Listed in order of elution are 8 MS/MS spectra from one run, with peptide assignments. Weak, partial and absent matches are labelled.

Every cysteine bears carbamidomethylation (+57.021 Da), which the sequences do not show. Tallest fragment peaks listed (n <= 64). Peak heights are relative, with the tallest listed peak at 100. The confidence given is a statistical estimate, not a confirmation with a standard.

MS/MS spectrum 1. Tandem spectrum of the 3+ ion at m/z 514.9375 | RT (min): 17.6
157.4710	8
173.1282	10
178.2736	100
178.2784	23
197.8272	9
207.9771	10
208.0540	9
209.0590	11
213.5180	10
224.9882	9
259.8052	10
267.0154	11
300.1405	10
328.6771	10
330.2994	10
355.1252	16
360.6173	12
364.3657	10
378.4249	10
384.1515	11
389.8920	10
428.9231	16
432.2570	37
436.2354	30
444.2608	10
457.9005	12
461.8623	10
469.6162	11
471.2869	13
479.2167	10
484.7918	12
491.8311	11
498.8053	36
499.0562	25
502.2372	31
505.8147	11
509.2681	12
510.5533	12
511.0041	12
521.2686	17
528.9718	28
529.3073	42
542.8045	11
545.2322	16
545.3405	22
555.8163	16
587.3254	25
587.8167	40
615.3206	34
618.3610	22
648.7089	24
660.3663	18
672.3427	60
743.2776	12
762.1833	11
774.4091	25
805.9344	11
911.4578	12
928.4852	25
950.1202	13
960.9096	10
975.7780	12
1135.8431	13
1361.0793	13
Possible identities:
1) RGNSSIGPNDLSK[Acetyl]R - fairly high, 90%
Precursor mass error: -0.2 ppm | Organism: Saccharomyces cerevisiae
Peak labels:
ion	m/z
internal GPND	384.1515
y_3+	432.2570
y_7++	436.2354
b_5+	502.2372
y_4+	545.3405
a_6+	587.3254
b_6+	615.3206
y_5+	660.3663
b_7+	672.3427
y_6+	774.4091
y_8-NH3+	911.4578
y_8+	928.4852

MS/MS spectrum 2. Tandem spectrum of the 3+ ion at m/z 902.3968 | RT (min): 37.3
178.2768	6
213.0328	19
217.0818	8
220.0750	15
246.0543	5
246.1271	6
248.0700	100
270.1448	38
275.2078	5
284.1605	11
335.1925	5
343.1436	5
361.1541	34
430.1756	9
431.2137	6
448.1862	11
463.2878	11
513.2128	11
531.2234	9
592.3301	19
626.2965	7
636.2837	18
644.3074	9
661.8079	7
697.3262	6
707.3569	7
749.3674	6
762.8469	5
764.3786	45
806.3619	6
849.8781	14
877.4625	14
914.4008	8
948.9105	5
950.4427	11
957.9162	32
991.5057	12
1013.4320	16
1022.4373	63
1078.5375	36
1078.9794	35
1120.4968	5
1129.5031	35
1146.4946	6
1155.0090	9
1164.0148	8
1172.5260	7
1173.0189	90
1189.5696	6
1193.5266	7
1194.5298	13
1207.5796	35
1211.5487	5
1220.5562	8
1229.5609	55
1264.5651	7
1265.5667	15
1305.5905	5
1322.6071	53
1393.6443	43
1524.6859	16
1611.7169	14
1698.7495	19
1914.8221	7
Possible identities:
1) SCLSTIESESSMAN[Deamidated]ESNIGDESTKK - high, 99%
Precursor mass error: -0.2 ppm | Organism: Saccharomyces cerevisiae
Peak labels:
ion	m/z
internal ES	217.0818
a_2+	220.0750
b_2+	248.0700
y_2+	275.2078
b_3-H2O+	343.1436
b_3+	361.1541
b_4-H2O+	430.1756
internal STIE	431.2137
b_4+	448.1862
y_4+	463.2878
b_5-H2O+	531.2234
y_5+	592.3301
b_6-H2O+	644.3074
y_12++	661.8079
y_13++	697.3262
y_6+	707.3569
y_14++	762.8469
y_7+	764.3786
y_15++	806.3619
y_16++	849.8781
y_8+	877.4625
y_17++	914.4008
y_18-H2O++	948.9105
y_18++	957.9162
y_9+	991.5057
y_19-H2O++	1013.4320
y_19++	1022.4373
y_10+	1078.5375
y_20++	1078.9794
y_21-H2O++	1120.4968
y_21++	1129.5031
y_22-H2O++	1164.0148
y_22++	1173.0189
y_11-H2O+	1189.5696
y_11+	1207.5796
y_23-H2O++	1220.5562
y_23++	1229.5609
y_12-NH3+	1305.5905
y_12+	1322.6071
y_13+	1393.6443
y_14+	1524.6859
y_15+	1611.7169
y_16+	1698.7495
y_18+	1914.8221

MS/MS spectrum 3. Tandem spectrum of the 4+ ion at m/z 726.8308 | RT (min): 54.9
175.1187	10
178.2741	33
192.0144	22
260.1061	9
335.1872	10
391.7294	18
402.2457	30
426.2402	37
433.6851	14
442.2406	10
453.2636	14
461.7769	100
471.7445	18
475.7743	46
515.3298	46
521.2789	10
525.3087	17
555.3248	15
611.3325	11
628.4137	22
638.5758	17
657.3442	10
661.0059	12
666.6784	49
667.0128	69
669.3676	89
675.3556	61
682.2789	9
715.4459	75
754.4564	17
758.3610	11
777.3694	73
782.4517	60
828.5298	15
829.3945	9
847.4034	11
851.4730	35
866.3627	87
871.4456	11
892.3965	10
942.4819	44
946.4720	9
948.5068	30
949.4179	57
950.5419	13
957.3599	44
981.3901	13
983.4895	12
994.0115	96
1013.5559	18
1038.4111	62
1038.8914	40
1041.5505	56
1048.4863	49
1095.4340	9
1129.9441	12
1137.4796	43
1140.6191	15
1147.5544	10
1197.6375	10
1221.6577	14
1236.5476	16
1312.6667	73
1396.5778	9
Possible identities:
1) CCTKPESERM[Oxidation]P[Oxidation]CTEDYLSLILNR - very low, 20%
2) CCTKP[Oxidation]ESERM[Oxidation]PCTEDYLSLILNR - very low, 15%
The peaks do not settle the modification site.
Peak labels, assuming the first:
ion	m/z
y_1+	175.1187
y_3+	402.2457
y_4+	515.3298
y_5+	628.4137
b_15+++	638.5758
y_6+	715.4459
y_7+	828.5298
b_15++	957.3599
b_16++	1038.8914
b_17++	1095.4340
b_18-H2O++	1129.9441

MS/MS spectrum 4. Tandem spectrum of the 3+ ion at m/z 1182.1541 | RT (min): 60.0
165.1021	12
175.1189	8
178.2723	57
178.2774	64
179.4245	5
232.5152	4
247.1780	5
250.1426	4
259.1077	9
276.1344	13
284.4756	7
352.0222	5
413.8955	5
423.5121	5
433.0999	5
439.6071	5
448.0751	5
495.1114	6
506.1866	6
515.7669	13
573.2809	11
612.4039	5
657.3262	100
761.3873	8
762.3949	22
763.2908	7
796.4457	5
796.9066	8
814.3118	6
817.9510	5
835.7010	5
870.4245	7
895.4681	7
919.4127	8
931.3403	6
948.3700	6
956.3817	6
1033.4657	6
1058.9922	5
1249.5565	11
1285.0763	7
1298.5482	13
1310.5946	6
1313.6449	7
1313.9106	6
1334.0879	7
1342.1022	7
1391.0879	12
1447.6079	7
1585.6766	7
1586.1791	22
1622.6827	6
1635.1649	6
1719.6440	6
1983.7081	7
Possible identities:
1) FQDDEQNAGEDDNDIM[Oxidation]S[Phospho]PLPADEEAELQRR selected as M+1 - fairly high, 90%
Organism: Saccharomyces cerevisiae
Peak labels:
ion	m/z
y_1+	175.1189
b_2-NH3+	259.1077
b_2+	276.1344
b_4+	506.1866
y_8++	515.7669
y_9++	573.2809
y_11++	657.3262
y_13++	762.3949
b_6+	763.2908
y_14-H3PO4++	796.9066
y_15-H3PO4++	870.4245
y_15++	919.4127
b_8-NH3+	931.3403
b_8+	948.3700
y_17++	1033.4657
y_22-H3PO4++	1249.5565
y_23-H3PO4++	1285.0763
y_22++	1298.5482
y_11+	1313.6449
y_24-H3PO4++	1342.1022
y_24++	1391.0879
y_28-H3PO4++	1585.6766
y_28-H3PO4++ isotope	1586.1791

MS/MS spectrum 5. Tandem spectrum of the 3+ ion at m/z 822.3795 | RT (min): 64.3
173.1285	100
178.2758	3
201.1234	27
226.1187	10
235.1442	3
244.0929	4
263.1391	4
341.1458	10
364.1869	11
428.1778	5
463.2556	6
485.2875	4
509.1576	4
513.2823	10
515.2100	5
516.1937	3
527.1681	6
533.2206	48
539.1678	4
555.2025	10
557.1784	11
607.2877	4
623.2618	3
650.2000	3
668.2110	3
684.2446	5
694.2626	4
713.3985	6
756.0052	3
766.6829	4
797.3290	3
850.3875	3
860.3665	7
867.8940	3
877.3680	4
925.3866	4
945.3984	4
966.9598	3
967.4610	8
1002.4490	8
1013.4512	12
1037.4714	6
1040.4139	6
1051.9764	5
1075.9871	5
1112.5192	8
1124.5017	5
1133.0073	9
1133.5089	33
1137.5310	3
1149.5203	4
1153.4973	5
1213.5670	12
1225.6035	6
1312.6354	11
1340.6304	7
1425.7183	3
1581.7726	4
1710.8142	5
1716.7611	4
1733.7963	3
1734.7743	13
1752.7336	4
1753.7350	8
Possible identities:
1) TVYVIHPNCEVLDQLEPQDSS and a sodium ion in place of a proton (+21.982 Da), position not fixed by the fragments - fairly high, 90%
Organism: Saccharomyces cerevisiae
Peak labels:
ion	m/z
a_2+	173.1285
b_2+	201.1234
internal PQ	226.1187
internal VY-CO	235.1442
internal DQ	244.0929
internal VY	263.1391
internal PQD	341.1458
b_3+	364.1869
internal PQDS	428.1778
b_4+	463.2556
internal YVIH	513.2823
y_5-H2O+	515.2100
y_5-NH3+	516.1937
y_5+	533.2206
b_10++	607.2877
y_6+	684.2446
b_6+	713.3985
y_7+	797.3290
y_8+	925.3866
y_16++	945.3984
b_16++	966.9598
b_16++ isotope	967.4610
y_9+	1040.4139
y_19-NH3++	1124.5017
y_19++	1133.0073
y_10+	1153.4973
b_10+	1213.5670
b_11+	1312.6354
b_12+	1425.7183
y_15+	1752.7336
y_15+ isotope	1753.7350

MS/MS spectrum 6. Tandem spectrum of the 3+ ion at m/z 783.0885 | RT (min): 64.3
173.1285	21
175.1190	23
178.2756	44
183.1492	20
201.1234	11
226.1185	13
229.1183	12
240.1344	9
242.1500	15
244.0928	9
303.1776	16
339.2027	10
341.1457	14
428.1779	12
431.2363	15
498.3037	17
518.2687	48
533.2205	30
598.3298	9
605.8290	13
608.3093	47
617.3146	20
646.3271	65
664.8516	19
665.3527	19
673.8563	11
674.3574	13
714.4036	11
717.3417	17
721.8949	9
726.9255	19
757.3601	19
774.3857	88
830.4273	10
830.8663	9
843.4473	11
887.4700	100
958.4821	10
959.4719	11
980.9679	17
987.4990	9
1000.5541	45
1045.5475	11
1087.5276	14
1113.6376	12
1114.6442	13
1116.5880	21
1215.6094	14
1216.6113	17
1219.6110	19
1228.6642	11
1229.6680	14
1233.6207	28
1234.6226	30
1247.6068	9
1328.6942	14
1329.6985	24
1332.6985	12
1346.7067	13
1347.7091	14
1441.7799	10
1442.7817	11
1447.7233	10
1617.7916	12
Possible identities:
1) TRASVSKEGSIDIIIQQSQQR selected as M+3 - fairly high, 90%
Organism: Saccharomyces cerevisiae
Peak labels:
ion	m/z
y_1+	175.1190
y_2+	303.1776
y_3+	431.2363
y_4+	518.2687
y_10-H2O++	605.8290
y_5+	646.3271
y_6-NH3+	757.3601
y_6+	774.3857
y_7+	887.4700
y_8+	1000.5541
y_9+	1113.6376
y_9+ isotope	1114.6442
y_10+	1228.6642
y_10+ isotope	1229.6680

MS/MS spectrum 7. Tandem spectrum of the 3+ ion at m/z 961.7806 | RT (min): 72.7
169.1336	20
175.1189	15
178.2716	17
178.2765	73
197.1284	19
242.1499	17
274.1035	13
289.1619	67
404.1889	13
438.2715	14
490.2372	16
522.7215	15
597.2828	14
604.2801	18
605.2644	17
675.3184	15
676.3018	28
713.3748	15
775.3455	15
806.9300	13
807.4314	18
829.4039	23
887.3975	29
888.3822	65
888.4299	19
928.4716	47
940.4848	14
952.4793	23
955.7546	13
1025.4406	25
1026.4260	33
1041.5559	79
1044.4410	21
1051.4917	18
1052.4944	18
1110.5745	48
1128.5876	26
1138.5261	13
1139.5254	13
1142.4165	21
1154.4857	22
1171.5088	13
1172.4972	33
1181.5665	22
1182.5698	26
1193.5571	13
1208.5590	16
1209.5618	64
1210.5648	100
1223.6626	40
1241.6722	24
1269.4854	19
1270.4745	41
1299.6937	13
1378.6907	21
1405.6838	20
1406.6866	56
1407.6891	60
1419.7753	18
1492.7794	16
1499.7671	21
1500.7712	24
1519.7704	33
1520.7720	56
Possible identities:
1) ISFLACHVISIGSNIGAS[Phospho]SPDANSN[Deamidated]NR selected as M+1 - low, 55%
2) ISFLACHVISIGSNIGAS[Phospho]SPDAN[Deamidated]SNNR selected as M+1 - very low, 35%
Organism: Saccharomyces cerevisiae
Peak labels, assuming the first:
ion	m/z
y_1+	175.1189
internal IGA	242.1499
y_2+	289.1619
y_3+	404.1889
y_10-H3PO4++	522.7215
y_5+	605.2644
y_6+	676.3018
b_15++	806.9300
b_15++ isotope	807.4314
b_7+	829.4039
y_8+	888.3822
b_8+	928.4716
b_9+	1041.5559
y_10-H3PO4+	1044.4410
b_10-H2O+	1110.5745
b_10+	1128.5876
b_22++	1139.5254
y_10+	1142.4165
y_12-H3PO4+	1172.4972
b_11-H2O+	1223.6626
b_11+	1241.6722
y_12+	1270.4745
b_14+	1499.7671
b_14+ isotope	1500.7712

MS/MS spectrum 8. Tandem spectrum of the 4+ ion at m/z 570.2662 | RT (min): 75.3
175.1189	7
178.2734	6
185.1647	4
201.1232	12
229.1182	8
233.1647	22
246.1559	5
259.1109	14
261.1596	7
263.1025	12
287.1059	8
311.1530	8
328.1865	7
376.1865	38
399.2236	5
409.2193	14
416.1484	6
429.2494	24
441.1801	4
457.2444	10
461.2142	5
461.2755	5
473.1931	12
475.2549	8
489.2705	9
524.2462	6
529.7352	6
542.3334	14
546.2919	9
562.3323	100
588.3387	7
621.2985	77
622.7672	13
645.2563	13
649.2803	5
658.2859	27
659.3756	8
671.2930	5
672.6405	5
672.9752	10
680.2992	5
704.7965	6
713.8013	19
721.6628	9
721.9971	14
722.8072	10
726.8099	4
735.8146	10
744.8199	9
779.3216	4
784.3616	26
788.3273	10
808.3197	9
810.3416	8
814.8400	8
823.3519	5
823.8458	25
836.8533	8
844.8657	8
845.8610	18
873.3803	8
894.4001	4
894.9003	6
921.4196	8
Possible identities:
1) IFDLVAMEATELHYPDYAR plus an aluminium ion in place of three protons (+23.958 Da), site not determined - fairly high, 90%
Organism: Saccharomyces cerevisiae
Peak labels:
ion	m/z
y_1+	175.1189
a_2+	233.1647
y_2+	246.1559
b_2+	261.1596
y_5++	311.1530
internal DLV	328.1865
b_3+	376.1865
internal DLVA	399.2236
y_3+	409.2193
y_7++	461.2142
a_4+	461.2755
internal FDLV	475.2549
b_4+	489.2705
y_4+	524.2462
b_5+	588.3387
y_5+	621.2985
b_6+	659.3756
y_11-H2O++	671.2930
y_11++	680.2992
y_12-H2O++	735.8146
y_12++	744.8199
y_6+	784.3616
y_13++	810.3416
y_14-H2O++	836.8533
y_14++	845.8610
y_7+	921.4196

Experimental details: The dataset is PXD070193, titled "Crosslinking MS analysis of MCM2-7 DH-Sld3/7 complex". Organism: Saccharomyces cerevisiae. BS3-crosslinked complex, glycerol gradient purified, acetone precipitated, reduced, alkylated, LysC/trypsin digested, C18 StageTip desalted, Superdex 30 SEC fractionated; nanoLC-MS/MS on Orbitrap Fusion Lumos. Experimental condition: run type: fraction series; material: purified MCM2-7 double hexamer-Sld3/Sld7 protein complex; treatment: BS3 crosslinking; dose: 5 mM BS3; extract: tryptic peptides, size exclusion enriched crosslinked peptides; fraction: SEC fraction 8. The protease here was trypsin. Note that the instrument was Orbitrap Fusion Lumos.